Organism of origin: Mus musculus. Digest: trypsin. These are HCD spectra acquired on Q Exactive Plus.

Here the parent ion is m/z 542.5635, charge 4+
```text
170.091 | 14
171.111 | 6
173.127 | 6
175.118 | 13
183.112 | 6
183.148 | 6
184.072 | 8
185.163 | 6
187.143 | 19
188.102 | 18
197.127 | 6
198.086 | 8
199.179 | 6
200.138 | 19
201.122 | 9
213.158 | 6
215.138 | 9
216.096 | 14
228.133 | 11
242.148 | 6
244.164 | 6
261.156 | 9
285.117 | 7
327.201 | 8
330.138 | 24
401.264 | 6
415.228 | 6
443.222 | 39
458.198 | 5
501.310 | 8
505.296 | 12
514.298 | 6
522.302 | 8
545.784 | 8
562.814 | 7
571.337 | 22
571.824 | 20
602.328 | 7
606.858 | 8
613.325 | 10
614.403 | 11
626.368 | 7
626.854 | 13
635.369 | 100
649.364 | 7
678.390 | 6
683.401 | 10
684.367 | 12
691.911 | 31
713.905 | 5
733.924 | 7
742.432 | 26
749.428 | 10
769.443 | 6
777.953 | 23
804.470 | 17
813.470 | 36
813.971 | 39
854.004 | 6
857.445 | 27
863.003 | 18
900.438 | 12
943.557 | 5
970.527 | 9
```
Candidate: (cam)-SANLVAATLGAILNRLRDNK (prob. 75%)
Fragment annotation: y11^2+ = 635.369, b4 = 443.222, y15^2+ 13C = 813.971, y15^2+ = 813.470, y12^2+ = 691.911, y13^2+ = 742.432, b3 = 330.138, y14^2+ = 777.953, y9^2+ = 571.337, TL-28 internal = 187.143, NL-28 internal = 200.138, a2 = 188.102, y16^2+ = 863.003, y15-18^2+ = 804.470, b2 = 216.096, y11-17^2+ = 626.854, b7 = 684.367, NL internal = 228.133, b6 = 613.325, y12-17^2+ = 683.401, y2 = 261.156, TL internal = 215.138, b2-18 = 198.086, NLV internal = 327.201, y10^2+ = 606.858, y13-17^2+ = 733.924, y11-18^2+ = 626.368, a4 = 415.228, y14-17^2+ = 769.443, LV-28 internal = 185.163, y16-18^2+ = 854.004, TL-18 internal = 197.127, LV internal = 213.158, VA internal = 171.111, VAA internal = 242.148